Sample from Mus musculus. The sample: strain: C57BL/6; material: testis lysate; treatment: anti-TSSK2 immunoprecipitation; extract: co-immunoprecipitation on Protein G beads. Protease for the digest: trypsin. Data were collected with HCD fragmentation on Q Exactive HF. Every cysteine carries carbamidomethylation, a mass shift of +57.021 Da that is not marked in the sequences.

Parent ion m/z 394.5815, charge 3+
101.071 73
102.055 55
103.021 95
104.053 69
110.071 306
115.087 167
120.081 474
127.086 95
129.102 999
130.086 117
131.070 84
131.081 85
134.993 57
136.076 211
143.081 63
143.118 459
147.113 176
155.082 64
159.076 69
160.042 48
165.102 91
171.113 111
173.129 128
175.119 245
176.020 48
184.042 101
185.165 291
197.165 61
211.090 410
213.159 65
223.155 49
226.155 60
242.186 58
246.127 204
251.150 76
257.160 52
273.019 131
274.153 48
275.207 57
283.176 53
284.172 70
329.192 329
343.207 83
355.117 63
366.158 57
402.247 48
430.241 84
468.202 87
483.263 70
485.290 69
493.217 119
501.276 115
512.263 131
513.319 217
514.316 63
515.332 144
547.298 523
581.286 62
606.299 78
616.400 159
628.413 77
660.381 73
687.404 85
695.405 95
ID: VLGPKVEALQK
Chance of being right: 90%
Modifications: none; Molecular formula: C54H96N14O15; Share of listed intensity explained: 23%; Bonds covered: 3 of 10; Neutral mass: 1180.723 Da; Order not fixed by the main ion series: V1-L2, G3-K5, V6-Q10
Peaks accounted for: 147.113 -> y1; 687.404 -> y6; 485.290 -> y9++; 213.159 -> b2; 129.102 -> y1-H2O; 130.086 -> y1-NH3; 257.160 -> y2-H2O; 185.165 -> a2; 242.186 -> a3; 101.071 -> imm. Q; 102.055 -> imm. E
Likely also present: GCHLLVATPGR [z=3] - 175.119 -> y1; 329.192 -> y3; 355.117 -> b3; 430.241 -> y4; 468.202 -> b4; 501.276 -> y5; 581.286 -> b5